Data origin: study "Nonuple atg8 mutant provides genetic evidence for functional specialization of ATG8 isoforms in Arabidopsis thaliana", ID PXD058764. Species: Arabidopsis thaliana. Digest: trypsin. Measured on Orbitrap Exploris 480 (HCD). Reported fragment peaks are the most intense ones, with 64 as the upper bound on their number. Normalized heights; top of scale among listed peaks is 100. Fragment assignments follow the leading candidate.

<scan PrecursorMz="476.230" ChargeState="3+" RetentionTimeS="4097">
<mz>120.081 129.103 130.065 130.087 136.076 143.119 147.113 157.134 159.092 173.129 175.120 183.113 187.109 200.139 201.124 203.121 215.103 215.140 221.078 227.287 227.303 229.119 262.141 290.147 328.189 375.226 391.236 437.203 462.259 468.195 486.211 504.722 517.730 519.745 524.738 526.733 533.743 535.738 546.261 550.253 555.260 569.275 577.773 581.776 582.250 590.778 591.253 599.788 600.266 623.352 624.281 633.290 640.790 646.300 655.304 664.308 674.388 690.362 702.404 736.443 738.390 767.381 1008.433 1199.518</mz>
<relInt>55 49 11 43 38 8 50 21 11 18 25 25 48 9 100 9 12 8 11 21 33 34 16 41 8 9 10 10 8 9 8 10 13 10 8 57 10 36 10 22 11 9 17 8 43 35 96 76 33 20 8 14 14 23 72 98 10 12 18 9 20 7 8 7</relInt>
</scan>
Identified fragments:
147.11 y1
262.14 y2
375.23 y3
462.26 y4
550.25 y10++
599.79 y11++
664.31 y12++
229.12 b2
328.19 b3
129.10 y1-H2O
130.09 y1-NH3
590.78 y11-H2O++
655.30 y12-H2O++
201.12 a2
Proposed sequence: VEVTNAAIESLDK with a calcium ion in place of two protons (+37.947 Da) (unlocalised)
Est. probability: 0.90